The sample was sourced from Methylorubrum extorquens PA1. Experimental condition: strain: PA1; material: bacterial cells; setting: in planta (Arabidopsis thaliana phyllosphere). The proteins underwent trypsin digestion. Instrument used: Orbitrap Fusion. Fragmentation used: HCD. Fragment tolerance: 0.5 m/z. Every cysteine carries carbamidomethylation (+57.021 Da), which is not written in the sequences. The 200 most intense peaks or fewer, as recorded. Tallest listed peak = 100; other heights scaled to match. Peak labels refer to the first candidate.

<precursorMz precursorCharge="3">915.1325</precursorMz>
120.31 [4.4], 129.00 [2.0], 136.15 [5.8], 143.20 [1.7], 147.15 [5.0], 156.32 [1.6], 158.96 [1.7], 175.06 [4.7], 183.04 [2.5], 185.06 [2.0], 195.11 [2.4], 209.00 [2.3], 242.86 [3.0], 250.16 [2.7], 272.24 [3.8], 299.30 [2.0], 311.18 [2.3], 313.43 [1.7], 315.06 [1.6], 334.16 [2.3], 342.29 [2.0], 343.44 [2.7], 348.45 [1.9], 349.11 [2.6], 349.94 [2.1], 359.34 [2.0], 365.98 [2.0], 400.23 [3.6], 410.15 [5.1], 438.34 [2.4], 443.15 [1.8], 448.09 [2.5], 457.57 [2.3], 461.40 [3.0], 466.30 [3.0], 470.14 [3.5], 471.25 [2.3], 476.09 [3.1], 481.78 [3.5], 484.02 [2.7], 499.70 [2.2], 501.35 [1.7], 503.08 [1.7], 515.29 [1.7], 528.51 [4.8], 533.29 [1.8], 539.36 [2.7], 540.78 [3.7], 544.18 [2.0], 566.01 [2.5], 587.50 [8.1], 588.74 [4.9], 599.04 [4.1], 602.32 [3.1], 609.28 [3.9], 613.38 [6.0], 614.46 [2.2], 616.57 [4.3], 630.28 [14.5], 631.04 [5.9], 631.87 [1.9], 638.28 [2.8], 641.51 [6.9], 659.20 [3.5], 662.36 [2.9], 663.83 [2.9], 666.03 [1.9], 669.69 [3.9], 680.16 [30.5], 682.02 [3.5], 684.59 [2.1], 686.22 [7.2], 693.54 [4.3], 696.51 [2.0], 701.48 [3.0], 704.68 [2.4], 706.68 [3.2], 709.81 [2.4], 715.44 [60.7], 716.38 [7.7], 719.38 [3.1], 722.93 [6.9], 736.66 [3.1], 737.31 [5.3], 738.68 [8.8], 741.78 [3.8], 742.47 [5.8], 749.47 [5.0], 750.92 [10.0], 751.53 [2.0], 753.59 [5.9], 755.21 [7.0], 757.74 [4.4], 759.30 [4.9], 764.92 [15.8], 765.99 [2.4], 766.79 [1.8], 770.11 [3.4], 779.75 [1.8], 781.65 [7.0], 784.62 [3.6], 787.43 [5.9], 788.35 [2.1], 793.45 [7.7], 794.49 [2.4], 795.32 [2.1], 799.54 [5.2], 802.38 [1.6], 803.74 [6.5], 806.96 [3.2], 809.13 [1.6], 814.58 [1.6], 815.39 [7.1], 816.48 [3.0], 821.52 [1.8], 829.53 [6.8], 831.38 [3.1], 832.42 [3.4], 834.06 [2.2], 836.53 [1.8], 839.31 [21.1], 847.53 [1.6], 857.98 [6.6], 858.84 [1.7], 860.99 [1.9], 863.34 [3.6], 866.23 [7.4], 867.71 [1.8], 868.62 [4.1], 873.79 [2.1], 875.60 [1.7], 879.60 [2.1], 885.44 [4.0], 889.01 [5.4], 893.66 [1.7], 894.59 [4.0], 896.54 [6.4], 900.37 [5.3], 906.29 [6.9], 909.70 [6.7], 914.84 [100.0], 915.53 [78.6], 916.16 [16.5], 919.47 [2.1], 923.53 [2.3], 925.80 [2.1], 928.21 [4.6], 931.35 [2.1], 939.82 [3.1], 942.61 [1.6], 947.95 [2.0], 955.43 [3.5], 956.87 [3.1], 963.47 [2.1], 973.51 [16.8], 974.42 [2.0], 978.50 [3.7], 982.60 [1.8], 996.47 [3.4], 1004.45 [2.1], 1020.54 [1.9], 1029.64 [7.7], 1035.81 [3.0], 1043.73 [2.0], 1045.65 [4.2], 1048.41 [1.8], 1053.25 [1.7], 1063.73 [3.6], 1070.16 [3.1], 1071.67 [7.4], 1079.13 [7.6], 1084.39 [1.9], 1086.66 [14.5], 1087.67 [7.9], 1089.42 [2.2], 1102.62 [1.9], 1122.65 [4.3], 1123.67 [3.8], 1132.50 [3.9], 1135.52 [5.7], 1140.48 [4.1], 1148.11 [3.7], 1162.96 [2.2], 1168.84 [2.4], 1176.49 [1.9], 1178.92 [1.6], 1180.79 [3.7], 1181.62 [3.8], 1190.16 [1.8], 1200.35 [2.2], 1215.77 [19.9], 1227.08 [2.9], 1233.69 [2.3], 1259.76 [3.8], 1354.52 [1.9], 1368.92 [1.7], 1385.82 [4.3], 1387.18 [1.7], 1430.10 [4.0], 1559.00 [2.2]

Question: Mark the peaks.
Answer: y5 (587.50), y7 (799.54), y9 (1029.64), y10 (1086.66), y11 (1215.77), y13 (1385.82), y20(2+) (1071.67), b5 (602.32), b7 (815.39), b11 (1259.76), b11(2+) (630.28), b12(2+) (680.16), b13(2+) (715.44), b14(2+) (764.92), b15(2+) (829.53), b16(2+) (857.98), b20(2+) (1079.13), b21(2+) (1135.52), y7-18 (781.65), y8-18 (896.54), a7 (787.43), Y immonium (136.15), b7 13C (816.48), y10 13C (1087.67)

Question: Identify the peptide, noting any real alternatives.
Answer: YDSVHGRFPAEVAVEGDDIVINGKR (prob. 0.99)

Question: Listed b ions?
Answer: b5, b7, b11, b12, b13, b14, b15, b16, b20 and b21.

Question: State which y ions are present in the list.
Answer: y5, y7, y9, y10, y11, y13 and y20.

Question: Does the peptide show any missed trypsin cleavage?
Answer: It contains 2, located after R7 and K24.